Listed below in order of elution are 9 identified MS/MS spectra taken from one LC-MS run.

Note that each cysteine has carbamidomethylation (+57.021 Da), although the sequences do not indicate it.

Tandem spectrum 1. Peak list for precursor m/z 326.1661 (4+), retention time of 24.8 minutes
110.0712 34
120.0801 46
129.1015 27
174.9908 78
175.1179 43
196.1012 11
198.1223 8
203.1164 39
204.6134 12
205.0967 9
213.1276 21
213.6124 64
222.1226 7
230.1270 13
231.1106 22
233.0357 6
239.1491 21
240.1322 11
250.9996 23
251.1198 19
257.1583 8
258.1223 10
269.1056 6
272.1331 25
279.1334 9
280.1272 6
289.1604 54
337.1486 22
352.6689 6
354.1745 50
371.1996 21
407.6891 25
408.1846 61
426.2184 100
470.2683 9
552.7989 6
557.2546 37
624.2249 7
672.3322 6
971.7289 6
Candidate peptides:
  KQNVQFMHNR [high, 99%]
Formula: C55H88N20O15S
Intensity explained: 62%
Observed mass: 1300.635 Da
Labelled peaks: 110.0712 = imm(H), 120.0801 = b2-H2O 2+, 175.1179 = y1, 205.0967 = y3-NH3 2+, 213.6124 = y3 2+, 239.1491 = b2-H2O, 240.1322 = b2-NH3, 257.1583 = b2, 269.1056 = internal MH, 272.1331 = y2-NH3, 279.1334 = y4 2+, 289.1604 = y2, 352.6689 = y5 2+, 354.1745 = b3-NH3, 371.1996 = b3, 408.1846 = y6-NH3 2+, 426.2184 = y3, 470.2683 = b4, 557.2546 = y4

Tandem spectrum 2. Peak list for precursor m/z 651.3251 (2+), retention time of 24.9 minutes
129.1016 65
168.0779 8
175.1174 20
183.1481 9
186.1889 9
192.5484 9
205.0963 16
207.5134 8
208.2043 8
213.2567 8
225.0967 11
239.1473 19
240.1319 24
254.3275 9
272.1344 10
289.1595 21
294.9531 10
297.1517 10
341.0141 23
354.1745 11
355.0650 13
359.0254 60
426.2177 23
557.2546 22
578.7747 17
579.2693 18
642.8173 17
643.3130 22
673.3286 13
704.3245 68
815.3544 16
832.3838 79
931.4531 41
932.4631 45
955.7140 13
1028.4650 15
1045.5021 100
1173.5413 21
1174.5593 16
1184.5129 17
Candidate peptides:
  KQNVQFMHNR [high, 99%]
Formula: C55H88N20O15S
Intensity explained: 61%
Observed mass: 1300.636 Da
Labelled peaks: 175.1174 = y1, 239.1473 = b2-H2O, 240.1319 = b2-NH3, 272.1344 = y2-NH3, 289.1595 = y2, 354.1745 = b3-NH3, 426.2177 = y3, 557.2546 = y4, 642.8173 = p-NH3 2+, 643.3130 = p-NH3 2+ 13C, 704.3245 = y5, 815.3544 = y6-NH3, 832.3838 = y6, 931.4531 = y7, 932.4631 = y7 13C, 1028.4650 = y8-NH3, 1045.5021 = y8, 1173.5413 = y9

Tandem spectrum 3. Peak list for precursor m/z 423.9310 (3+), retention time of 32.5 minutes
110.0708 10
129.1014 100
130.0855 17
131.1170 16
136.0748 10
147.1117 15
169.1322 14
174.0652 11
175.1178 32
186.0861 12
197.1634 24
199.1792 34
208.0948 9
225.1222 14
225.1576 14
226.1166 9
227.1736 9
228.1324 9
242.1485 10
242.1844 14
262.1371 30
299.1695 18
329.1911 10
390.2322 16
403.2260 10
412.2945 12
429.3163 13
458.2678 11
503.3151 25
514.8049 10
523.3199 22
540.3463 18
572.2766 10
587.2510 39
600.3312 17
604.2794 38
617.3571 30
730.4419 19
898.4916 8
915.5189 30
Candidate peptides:
  KLIGQLNLKDK [high, 99%]
Formula: C57H104N16O16
Intensity explained: 65%
Observed mass: 1268.771 Da
Labelled peaks: 129.1014 = y1-H2O, 130.0855 = y1-NH3, 147.1117 = y1, 169.1322 = b3-H2O 2+, 186.0861 = internal GQ, 199.1792 = internal LI-CO, 225.1576 = b2-NH3, 227.1736 = internal LI, 228.1324 = internal LN, 242.1485 = internal QL, 242.1844 = b2, 262.1371 = y2, 299.1695 = internal IGQ, 390.2322 = y3, 458.2678 = y8 2+, 503.3151 = y4, 514.8049 = y9 2+, 523.3199 = b5-NH3, 540.3463 = b5, 600.3312 = y5-NH3, 617.3571 = y5, 730.4419 = y6, 898.4916 = y8-NH3, 915.5189 = y8

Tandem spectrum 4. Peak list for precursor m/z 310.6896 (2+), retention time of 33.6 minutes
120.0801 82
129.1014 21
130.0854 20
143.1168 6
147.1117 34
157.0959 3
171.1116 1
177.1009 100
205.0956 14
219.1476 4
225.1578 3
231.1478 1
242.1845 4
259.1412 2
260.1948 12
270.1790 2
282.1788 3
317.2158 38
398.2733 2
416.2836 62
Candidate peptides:
  GFVGLK [high, 99%]
Formula: C30H49N7O7
Intensity explained: 98%
Observed mass: 619.365 Da
Labelled peaks: 120.0801 = imm(F), 129.1014 = y1-H2O, 130.0854 = y1-NH3, 143.1168 = internal GL-CO, 147.1117 = y1, 157.0959 = internal VG, 171.1116 = internal GL, 177.1009 = a2, 205.0956 = b2, 242.1845 = y2-H2O, 260.1948 = y2, 270.1790 = internal VGL, 282.1788 = y5 2+, 317.2158 = y3, 398.2733 = y4-H2O, 416.2836 = y4

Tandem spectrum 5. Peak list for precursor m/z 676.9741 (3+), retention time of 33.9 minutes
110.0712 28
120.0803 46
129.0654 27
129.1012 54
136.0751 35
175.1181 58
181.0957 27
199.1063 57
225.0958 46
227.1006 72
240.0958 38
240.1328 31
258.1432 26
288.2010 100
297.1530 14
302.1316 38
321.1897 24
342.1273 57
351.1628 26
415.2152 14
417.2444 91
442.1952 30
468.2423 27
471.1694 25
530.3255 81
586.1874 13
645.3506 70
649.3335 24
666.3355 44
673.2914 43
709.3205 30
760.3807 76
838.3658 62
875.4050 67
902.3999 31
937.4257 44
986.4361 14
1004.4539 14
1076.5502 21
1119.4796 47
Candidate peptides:
  EQVEPTPEDEDDDIELR [fairly high, 90%]
Formula: C83H129N21O38
Intensity explained: 56%
Observed mass: 2027.900 Da
Labelled peaks: 175.1181 = y1, 181.0957 = internal PT-H2O, 199.1063 = internal PT, 227.1006 = internal EP, 240.0958 = b2-H2O, 288.2010 = y2, 342.1273 = internal PED, 417.2444 = y3, 471.1694 = internal PEDE, 530.3255 = y4, 645.3506 = y5, 673.2914 = y11 2+, 760.3807 = y6, 875.4050 = y7, 986.4361 = y8-H2O, 1004.4539 = y8, 1119.4796 = y9

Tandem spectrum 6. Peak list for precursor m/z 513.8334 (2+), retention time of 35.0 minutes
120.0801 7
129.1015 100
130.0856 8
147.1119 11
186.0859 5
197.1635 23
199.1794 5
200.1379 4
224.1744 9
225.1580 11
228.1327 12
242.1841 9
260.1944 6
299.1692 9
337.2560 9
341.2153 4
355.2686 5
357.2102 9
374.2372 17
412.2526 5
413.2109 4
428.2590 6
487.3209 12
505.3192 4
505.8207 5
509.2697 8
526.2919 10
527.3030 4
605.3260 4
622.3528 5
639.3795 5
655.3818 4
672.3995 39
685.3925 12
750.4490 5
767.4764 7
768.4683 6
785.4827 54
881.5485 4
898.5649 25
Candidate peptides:
  KLIGQLNLK [high, 99%]
Formula: C47H87N13O12
Intensity explained: 79%
Observed mass: 1025.652 Da
Labelled peaks: 129.1015 = y1-H2O, 130.0856 = y1-NH3, 147.1119 = y1, 186.0859 = internal GQ, 200.1379 = internal LN-CO, 224.1744 = b2-H2O, 225.1580 = b2-NH3, 228.1327 = internal LN, 242.1841 = b2, 260.1944 = y2, 299.1692 = internal IGQ, 337.2560 = b3-H2O, 341.2153 = internal LNL, 355.2686 = b3, 357.2102 = y3-NH3, 374.2372 = y3, 412.2526 = internal LIGQ, 413.2109 = internal GQLN, 487.3209 = y4, 505.3192 = p-NH3 2+, 505.8207 = p-NH3 2+ 13C, 672.3995 = y6, 750.4490 = b7-NH3, 767.4764 = b7, 785.4827 = y7, 898.5649 = y8

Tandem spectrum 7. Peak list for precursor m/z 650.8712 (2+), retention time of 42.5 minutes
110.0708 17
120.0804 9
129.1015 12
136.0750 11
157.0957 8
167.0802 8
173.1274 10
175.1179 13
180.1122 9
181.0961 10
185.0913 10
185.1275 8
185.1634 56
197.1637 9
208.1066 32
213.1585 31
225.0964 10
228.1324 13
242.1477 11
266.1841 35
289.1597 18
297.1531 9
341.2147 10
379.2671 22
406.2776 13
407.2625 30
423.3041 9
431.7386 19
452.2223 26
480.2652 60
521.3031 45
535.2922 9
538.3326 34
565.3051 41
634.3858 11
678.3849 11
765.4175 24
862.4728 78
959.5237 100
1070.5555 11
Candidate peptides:
  VLQPPSILYGGR isolated at M+1 [fairly high, 90%]
Formula: C60H98N16O16
Intensity explained: 61%
Observed mass: 1299.728 Da (M+1 peak)
Labelled peaks: 136.0750 = imm(Y), 157.0957 = internal PS-CO, 167.0802 = internal PS-H2O, 175.1179 = y1, 185.0913 = internal PS, 185.1634 = a2, 213.1585 = b2, 242.1477 = internal LQ, 289.1597 = y3, 341.2147 = b3, 431.7386 = y8 2+, 452.2223 = y4, 480.2652 = y9 2+, 535.2922 = y10-H2O 2+, 565.3051 = y5, 678.3849 = y6, 765.4175 = y7, 862.4728 = y8, 959.5237 = y9, 1070.5555 = y10-NH3

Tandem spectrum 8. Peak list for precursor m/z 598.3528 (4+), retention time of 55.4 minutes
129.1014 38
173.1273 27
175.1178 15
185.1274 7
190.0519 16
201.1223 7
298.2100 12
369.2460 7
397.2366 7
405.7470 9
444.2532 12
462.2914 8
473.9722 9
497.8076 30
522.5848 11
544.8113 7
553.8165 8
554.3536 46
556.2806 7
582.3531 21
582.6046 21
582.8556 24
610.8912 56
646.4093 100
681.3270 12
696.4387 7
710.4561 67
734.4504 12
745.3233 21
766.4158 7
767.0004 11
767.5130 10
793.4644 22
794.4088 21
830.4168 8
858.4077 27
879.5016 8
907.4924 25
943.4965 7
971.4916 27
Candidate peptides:
  (+42.01)-M(+15.99)DGRVQLIKALLALPIRPATR [high, 99%]
Formula: C106H188N32O28S
Intensity explained: 83%
Observed mass: 2389.382 Da
Labelled peaks: 175.1178 = y1, 185.1274 = internal AL, 190.0519 = b1, 298.2100 = internal ALL, 369.2460 = internal ALLA, 397.2366 = y7-NH3 2+, 405.7470 = y7 2+, 444.2532 = y4, 462.2914 = y8 2+, 473.9722 = y13 3+, 497.8076 = y9 2+, 554.3536 = y10 2+, 582.3531 = p-CH4SO 4+, 582.6046 = p-CH4SO 4+ 13C, 582.8556 = p-CH4SO 4+ 13C2, 610.8912 = y11 2+, 646.4093 = y12 2+, 681.3270 = b6-CH4SO, 710.4561 = y13 2+, 734.4504 = y20 3+, 745.3233 = b6, 767.0004 = y14 2+, 793.4644 = y7-NH3, 794.4088 = b7-CH4SO, 830.4168 = a7, 858.4077 = b7, 907.4924 = b8-CH4SO, 943.4965 = a8, 971.4916 = b8

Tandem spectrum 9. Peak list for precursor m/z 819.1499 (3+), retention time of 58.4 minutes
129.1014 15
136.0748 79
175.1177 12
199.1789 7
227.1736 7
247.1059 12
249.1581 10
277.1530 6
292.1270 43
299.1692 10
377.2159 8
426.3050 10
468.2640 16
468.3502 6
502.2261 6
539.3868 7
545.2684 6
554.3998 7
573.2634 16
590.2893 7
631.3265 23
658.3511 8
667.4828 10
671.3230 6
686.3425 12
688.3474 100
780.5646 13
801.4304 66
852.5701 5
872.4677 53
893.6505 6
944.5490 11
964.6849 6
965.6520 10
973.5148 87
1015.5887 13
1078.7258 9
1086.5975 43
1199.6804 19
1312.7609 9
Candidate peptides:
  GAYLNALKIAKLLLTAIGYGHVR [high, 99%]
Formula: C115H191N31O28
Intensity explained: 85%
Observed mass: 2454.428 Da
Labelled peaks: 136.0748 = imm(Y), 175.1177 = y1, 199.1789 = internal LL-CO, 227.1736 = internal LL, 249.1581 = internal YL-CO, 277.1530 = internal YL, 292.1270 = b3, 299.1692 = internal LNA, 426.3050 = internal ALKI, 468.2640 = y4, 468.3502 = internal KLLL, 502.2261 = b5-NH3, 573.2634 = b6-NH3, 590.2893 = b6, 631.3265 = y5, 671.3230 = y6-NH3, 686.3425 = b7-NH3, 688.3474 = y6, 801.4304 = y7, 872.4677 = y8, 944.5490 = b9, 973.5148 = y9, 1015.5887 = b10, 1086.5975 = y10, 1199.6804 = y11, 1312.7609 = y12

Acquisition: The biological source of the sample is Homo sapiens. The peptides come from proteins digested with trypsin. Precursor fragmentation: HCD.